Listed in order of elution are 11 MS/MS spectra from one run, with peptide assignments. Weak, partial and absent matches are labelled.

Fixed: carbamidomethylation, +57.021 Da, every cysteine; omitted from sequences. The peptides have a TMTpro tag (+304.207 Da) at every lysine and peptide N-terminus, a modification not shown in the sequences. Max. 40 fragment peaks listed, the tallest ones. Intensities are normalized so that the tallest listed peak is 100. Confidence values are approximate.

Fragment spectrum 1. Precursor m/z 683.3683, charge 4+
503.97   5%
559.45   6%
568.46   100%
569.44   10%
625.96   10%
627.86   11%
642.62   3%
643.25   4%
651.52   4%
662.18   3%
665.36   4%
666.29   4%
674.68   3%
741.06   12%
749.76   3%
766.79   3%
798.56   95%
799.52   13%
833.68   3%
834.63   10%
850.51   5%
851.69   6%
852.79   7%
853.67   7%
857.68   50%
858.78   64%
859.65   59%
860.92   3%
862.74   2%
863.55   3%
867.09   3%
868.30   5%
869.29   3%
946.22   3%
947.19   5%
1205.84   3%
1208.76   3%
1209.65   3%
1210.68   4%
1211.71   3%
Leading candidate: GAGGEENKEN[+0.9840]ERPSAGSK - leaning, 80%
Explained peaks: 503.97 (y_7^2) | 568.46 (y_8^2) | 625.96 (y_9^2) | 627.86 (b_12^3) | 741.06 (b_9^2) | 798.56 (b_10^2) | 850.51 (y_6)

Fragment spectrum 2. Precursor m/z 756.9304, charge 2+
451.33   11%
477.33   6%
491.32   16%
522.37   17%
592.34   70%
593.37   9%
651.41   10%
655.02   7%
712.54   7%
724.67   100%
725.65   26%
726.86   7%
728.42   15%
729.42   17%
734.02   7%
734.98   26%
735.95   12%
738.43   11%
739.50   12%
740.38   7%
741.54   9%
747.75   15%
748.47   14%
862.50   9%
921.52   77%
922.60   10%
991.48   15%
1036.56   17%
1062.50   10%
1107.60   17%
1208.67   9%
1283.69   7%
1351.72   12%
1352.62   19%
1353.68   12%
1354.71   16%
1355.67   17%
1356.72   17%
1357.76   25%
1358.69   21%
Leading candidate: TAN[+0.9840]GNVEAK - confident, 98%
Explained intensity: 40%; Bonds covered: 6 of 8
Explained peaks: 451.33 (y_1) | 477.33 (b_2) | 522.37 (y_2) | 592.34 (b_3) | 593.37 (b_3 isotope) | 651.41 (y_3) | 747.75 (precursor-18^2) | 862.50 (b_6) | 921.52 (y_6) | 922.60 (y_6 isotope) | 991.48 (b_7) | 1036.56 (y_7) | 1062.50 (b_8) | 1107.60 (y_8)

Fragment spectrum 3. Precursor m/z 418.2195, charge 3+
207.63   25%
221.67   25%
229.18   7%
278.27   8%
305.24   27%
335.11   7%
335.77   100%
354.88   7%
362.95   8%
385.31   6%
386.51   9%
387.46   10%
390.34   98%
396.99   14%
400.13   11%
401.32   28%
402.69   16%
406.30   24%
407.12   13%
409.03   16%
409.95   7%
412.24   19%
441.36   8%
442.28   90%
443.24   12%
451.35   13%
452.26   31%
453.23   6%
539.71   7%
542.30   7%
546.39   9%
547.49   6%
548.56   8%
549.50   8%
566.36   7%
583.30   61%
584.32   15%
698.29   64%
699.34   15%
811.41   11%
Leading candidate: HLDMYNR - confident, 98%
Explained intensity: 61%; Bonds covered: 5 of 6
Explained peaks: 221.67 (b_1^2) | 278.27 (b_2^2) | 335.77 (b_3^2) | 401.32 (b_4^2) | 406.30 (y_6^2) | 412.24 (precursor-18^3) | 442.28 (b_1) | 443.24 (b_1 isotope) | 452.26 (y_3) | 453.23 (y_3 isotope) | 539.71 (b_6^2) | 566.36 (y_4-17) | 583.30 (y_4) | 584.32 (y_4 isotope) | 698.29 (y_5) | 699.34 (y_5 isotope) | 811.41 (y_6)

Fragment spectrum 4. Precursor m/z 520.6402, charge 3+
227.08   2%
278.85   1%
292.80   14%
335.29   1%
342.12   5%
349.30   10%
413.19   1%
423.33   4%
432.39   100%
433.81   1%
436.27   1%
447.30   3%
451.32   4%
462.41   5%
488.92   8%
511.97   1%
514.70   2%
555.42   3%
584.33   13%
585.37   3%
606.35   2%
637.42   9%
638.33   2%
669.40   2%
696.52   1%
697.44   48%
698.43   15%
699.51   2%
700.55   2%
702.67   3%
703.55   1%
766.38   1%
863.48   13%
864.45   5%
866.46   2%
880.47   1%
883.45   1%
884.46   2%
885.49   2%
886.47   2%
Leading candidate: AAHIPEN[+0.9840]AK - fairly confident, 95%
Explained intensity: 86%; Bonds covered: 5 of 8
Explained peaks: 292.80 (b_3^2) | 349.30 (b_4^2) | 423.33 (y_5-18^2) | 432.39 (y_5^2) | 447.30 (b_2) | 451.32 (y_1) | 462.41 (b_6^2) | 488.92 (y_6^2) | 555.42 (b_8^2) | 584.33 (b_3) | 585.37 (b_3 isotope) | 637.42 (y_3) | 638.33 (y_3 isotope) | 697.44 (b_4) | 698.43 (b_4 isotope) | 863.48 (y_5) | 864.45 (y_5 isotope)

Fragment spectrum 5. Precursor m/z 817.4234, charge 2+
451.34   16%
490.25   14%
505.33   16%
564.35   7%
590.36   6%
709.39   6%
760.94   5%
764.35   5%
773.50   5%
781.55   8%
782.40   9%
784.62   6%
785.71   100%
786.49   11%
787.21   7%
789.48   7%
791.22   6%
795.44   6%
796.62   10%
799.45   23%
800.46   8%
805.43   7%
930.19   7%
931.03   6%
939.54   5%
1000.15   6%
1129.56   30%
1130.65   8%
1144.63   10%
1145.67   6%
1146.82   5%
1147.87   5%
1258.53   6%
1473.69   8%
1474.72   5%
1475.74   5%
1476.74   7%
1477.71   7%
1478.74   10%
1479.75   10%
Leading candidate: AEPPQAMN[+0.9840]ALMR - tentative, 50%
Explained peaks: 490.25 (y_4) | 505.33 (b_2) | 789.48 (y_7-18) | 799.45 (a_5) | 1129.56 (y_10) | 1130.65 (y_10 isotope) | 1144.63 (b_8) | 1145.67 (b_8 isotope) | 1258.53 (y_11)

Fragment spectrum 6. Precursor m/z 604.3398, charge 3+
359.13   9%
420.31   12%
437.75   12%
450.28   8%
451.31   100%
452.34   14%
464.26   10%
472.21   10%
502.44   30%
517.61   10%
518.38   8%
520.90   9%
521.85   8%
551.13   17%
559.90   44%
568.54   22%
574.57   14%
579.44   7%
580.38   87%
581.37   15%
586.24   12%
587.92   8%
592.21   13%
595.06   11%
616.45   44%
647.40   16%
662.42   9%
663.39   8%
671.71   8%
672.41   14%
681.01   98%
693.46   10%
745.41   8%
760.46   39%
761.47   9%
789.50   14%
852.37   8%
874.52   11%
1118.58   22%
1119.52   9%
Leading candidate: N[+0.9840]NLLNEDLEK - leaning, 80%; alternatively NN[+0.9840]LLNEDLEK - doubtful, 20%
The fragments leave the site open.
Explained peaks for the first candidate: 420.31 (b_1) | 437.75 (b_5^2) | 451.31 (y_1) | 452.34 (y_1 isotope) | 502.44 (b_6^2) | 559.90 (b_7^2) | 580.38 (y_2) | 581.37 (y_2 isotope) | 616.45 (b_8^2) | 647.40 (b_3) | 681.01 (b_9^2) | 693.46 (y_3) | 760.46 (b_4) | 761.47 (b_4 isotope) | 874.52 (b_5) | 1118.58 (b_7) | 1119.52 (b_7 isotope)

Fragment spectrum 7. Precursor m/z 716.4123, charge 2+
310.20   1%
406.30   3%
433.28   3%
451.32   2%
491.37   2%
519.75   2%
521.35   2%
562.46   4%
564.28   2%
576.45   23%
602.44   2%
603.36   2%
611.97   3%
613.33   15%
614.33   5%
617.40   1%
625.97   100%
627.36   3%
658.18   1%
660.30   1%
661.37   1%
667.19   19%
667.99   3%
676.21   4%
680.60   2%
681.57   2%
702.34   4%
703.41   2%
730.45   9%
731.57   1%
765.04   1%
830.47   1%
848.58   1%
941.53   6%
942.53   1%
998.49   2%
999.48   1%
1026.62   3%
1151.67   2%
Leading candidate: TPVQPNPIVY - fairly confident, 90%
Explained intensity: 11%; Bonds covered: 4 of 9
Explained peaks: 406.30 (b_1) | 491.37 (y_4) | 730.45 (b_4) | 731.57 (b_4 isotope) | 941.53 (b_6) | 942.53 (b_6 isotope) | 1026.62 (y_9) | 1151.67 (b_8)

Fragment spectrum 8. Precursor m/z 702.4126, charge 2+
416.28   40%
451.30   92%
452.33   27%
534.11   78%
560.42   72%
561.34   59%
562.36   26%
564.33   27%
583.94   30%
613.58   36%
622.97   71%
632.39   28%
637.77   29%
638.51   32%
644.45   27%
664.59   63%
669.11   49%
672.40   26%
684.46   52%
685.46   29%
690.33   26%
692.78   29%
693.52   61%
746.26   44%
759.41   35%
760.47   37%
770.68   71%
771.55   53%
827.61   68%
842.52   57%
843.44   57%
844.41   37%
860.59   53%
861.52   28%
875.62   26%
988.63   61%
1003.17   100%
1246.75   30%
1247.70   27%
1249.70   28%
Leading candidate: unassigned

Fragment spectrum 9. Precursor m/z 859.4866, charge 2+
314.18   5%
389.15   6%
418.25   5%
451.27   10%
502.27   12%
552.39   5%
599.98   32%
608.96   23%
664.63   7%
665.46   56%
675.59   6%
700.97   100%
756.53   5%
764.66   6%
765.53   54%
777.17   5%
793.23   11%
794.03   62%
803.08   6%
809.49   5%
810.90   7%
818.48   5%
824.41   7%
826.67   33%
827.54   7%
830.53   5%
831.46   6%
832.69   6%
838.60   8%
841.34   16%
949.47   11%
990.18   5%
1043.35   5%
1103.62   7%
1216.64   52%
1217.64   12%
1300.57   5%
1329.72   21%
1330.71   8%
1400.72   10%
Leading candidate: IGGVQQDTILAEGL - fairly confident, 90%
Explained intensity: 22%; Bonds covered: 6 of 13
Explained peaks: 389.15 (y_4) | 418.25 (b_1) | 502.27 (y_5) | 831.46 (y_8) | 1103.62 (b_8) | 1216.64 (b_9) | 1217.64 (b_9 isotope) | 1300.57 (y_13) | 1329.72 (b_10) | 1330.71 (b_10 isotope) | 1400.72 (b_11)

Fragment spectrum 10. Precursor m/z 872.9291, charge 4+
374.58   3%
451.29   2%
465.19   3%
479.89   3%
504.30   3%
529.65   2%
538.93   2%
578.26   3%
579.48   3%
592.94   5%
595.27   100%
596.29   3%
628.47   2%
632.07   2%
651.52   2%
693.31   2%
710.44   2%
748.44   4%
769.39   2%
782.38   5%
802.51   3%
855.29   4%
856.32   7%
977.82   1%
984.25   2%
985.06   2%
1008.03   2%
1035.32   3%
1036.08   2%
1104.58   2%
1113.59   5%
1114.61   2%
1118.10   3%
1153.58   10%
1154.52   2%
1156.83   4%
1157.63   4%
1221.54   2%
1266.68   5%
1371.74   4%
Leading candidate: unidentified

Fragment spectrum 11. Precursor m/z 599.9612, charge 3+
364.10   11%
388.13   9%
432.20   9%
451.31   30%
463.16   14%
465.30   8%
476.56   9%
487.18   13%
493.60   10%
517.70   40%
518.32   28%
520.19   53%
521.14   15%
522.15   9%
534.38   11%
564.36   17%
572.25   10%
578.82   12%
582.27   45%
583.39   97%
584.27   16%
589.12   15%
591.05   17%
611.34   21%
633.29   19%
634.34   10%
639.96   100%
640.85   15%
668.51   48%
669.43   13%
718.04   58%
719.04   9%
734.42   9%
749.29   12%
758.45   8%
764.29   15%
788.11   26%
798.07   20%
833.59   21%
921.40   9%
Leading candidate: DSEGIDIMLGVCAN - fairly confident, 90%
Explained intensity: 58%; Bonds covered: 8 of 13
Explained peaks: 364.10 (y_3) | 463.16 (y_4) | 517.70 (b_7^2) | 520.19 (y_5) | 521.14 (y_5 isotope) | 583.39 (b_8^2) | 633.29 (y_6) | 634.34 (y_6 isotope) | 639.96 (b_9^2) | 668.51 (b_10^2) | 718.04 (b_11^2) | 764.29 (y_7) | 798.07 (b_12^2) | 833.59 (b_13^2) | 921.40 (b_6)

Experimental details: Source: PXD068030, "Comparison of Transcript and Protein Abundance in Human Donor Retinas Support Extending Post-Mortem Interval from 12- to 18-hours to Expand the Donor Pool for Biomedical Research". Organism: Homo sapiens. Retina punches were lysed in SDS/TEAB by bead beating and sonication, then S-Trap trypsin digested and TMTpro 16-plex labelled. The mixture was split into 20 online high-pH fractions, then run on low-pH 140-min RP LC on an Orbitrap Eclipse with SPS-MS3. Sample conditions: material: retina (macular punch inferior to fovea); mixed in multiplex: post-mortem interval 12 h and 18 h, 7 donors; fraction: high pH fraction 21% acetonitrile. Digested with trypsin. Acquisition: CID on Orbitrap Eclipse. Fragment m/z values are accurate only to about 0.5.